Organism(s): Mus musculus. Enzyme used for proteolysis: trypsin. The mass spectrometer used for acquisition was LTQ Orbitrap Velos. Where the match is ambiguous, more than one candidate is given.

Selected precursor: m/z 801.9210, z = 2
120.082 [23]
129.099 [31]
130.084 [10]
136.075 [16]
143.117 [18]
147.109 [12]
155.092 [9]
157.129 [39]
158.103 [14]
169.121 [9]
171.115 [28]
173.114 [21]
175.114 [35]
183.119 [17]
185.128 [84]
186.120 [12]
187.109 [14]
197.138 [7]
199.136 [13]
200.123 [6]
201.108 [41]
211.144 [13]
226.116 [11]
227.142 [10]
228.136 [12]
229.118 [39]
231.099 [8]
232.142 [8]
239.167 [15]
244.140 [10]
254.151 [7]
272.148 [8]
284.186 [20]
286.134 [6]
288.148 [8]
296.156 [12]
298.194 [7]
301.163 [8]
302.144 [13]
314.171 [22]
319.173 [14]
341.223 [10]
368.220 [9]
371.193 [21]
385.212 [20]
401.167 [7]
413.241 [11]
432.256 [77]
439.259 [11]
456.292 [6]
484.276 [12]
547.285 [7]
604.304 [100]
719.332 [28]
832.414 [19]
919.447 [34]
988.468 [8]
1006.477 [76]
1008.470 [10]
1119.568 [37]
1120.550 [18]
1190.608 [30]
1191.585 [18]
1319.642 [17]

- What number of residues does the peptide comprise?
  Residue count: 16.

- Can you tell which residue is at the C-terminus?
  Arginine [R].

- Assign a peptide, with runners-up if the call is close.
  LAVEALSSLDGDLSGR (99%)

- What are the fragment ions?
  232.14	y2
319.17	y3
432.26	y4
547.29	y5
604.30	y6
719.33	y7
832.41	y8
919.45	y9
1006.48	y10
1119.57	y11
1190.61	y12
1319.64	y13
185.13	b2
413.24	b4
484.28	b5
301.16	y3-H2O
302.14	y3-NH3
988.47	y10-H2O
229.12	internal VE
314.17	internal EAL
371.19	internal AVEA
401.17	internal LDGD